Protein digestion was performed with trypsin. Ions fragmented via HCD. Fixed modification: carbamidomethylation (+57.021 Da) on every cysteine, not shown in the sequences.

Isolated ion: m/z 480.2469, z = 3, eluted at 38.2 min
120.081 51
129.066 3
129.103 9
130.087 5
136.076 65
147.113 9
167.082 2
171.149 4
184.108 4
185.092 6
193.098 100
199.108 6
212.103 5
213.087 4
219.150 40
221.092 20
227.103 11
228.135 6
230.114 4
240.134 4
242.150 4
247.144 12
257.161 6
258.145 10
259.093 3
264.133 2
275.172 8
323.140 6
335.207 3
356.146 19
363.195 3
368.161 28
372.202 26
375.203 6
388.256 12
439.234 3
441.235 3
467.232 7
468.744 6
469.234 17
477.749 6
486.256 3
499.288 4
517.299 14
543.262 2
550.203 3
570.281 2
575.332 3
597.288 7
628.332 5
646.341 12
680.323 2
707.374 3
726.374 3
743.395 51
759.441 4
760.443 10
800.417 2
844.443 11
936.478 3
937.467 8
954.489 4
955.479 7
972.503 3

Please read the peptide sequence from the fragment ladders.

Precursor (3+) at m/z 480.2469: neutral mass 1437.719 Da.

Series: y; read from: C-terminus; start: water plus a proton (19.018):
y1 147.113: +128.095 = K
y2 275.172: +128.059 = Q
y3 388.256: +113.084 = L/I
y4 517.299: +129.043 = E
y5 646.341: +129.042 = E
y6 743.395: +97.054 = P
y7 844.443: +101.048 = T
y8 972.503: +128.060 = Q
From: last y ion; to: whole peptide (MH+); difference: 466.22 = residues left unassigned

From a start of one proton (1.007), the b ions read from the N-terminal end:
b2 221.092: +220.085 = a gap consistent with G + Y
b3 368.161: +147.069 = F
b4 467.232: +99.071 = V

Reading, N- to C-terminus: <gap 220.085>FVQTPEELQK (unresolved stretches are given as masses). I and L are not distinguished.

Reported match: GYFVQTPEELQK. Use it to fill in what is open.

GY weighs 220.085, for the gap of 220.085.
Peptide mass: 1437.714 Da (calculated).

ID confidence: firm
Peak annotations:
y1 147.113
y2 275.172
y3 388.256
y4 517.299
y5 646.341
y6 743.395
y6++ 372.202
y7 844.443
y8 972.503
b2 221.092
b3 368.161
b4 467.232
y1-H2O 129.103
y1-NH3 130.087
y2-H2O 257.161
y2-NH3 258.145
y4-H2O 499.288
y5-H2O 628.332
y6-NH3 726.374
y6-H2O++ 363.195
y8-H2O 954.489
y8-NH3 955.479
y8-H2O++ 477.749
a2 193.098
a4 439.234
TP internal 199.108
QT-H2O internal 212.103
FV-CO internal 219.150
PE internal 227.103
VQ internal 228.135
QT internal 230.114
LQ internal 242.150
FV internal 247.144
EE internal 259.093
PEE internal 356.146
FVQ internal 375.203
PEELQ internal 597.288
immonium F 120.081
immonium Y 136.076